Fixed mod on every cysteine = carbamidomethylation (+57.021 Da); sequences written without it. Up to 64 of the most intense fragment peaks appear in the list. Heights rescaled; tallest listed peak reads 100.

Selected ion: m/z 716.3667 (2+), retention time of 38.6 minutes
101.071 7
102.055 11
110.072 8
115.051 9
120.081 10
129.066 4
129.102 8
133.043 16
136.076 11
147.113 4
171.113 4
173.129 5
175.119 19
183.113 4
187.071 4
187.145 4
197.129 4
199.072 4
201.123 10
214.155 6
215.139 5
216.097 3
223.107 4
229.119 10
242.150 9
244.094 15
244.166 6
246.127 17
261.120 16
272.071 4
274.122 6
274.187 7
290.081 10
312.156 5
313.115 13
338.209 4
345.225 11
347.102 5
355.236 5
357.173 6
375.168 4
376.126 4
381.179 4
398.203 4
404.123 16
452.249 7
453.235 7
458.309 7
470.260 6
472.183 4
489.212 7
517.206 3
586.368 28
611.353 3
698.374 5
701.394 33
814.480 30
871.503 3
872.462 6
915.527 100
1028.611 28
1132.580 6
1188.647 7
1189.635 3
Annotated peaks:
915.527  y8
701.394  y6
814.480  y7
586.368  y5
1028.611  y9
175.119  y1
246.127  internal CI-CO
133.043  imm(C(cam))
404.123  b4
244.094  b3
345.225  y3
102.055  imm(E)
290.081  internal EC
201.123  internal LD-CO
229.119  internal LD
115.051  b2
242.150  internal QL
1188.647  y10
489.212  a5
101.071  imm(Q)
274.187  y2
458.309  y4
470.260  internal LDQL
274.122  internal CI
214.155  internal QL-CO
347.102  internal GEC
215.139  internal IT
376.126  a4
171.113  internal AV
197.129  internal IT-H2O
187.071  internal GE
272.071  internal EC-H2O
375.168  internal CIT
187.145  internal IT-CO
517.206  b5
216.097  a3
Ranked matches:
  GGECITLDQLAVR (confidence 99%)
Molecular formula: C59H102N18O21S | Theoretical neutral mass: 1430.7188 Da | Mass error: +0.1 ppm | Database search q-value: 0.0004 | Protein's organism: Saccharomyces cerevisiae | Precursor neutral mass: 1430.719 Da

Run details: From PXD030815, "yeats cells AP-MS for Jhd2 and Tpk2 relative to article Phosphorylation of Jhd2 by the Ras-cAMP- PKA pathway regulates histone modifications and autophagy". The specimen is from Saccharomyces cerevisiae. Recorded for this sample: material: affinity-purified protein complexes from cell lysate; medium: YPD rich medium; time: grown to OD600 1.0; extract: anti-FLAG or IgG bead affinity purification, on-bead trypsin digest. Proteolysis was carried out with trypsin. Spectra were recorded on Q Exactive HF using HCD fragmentation.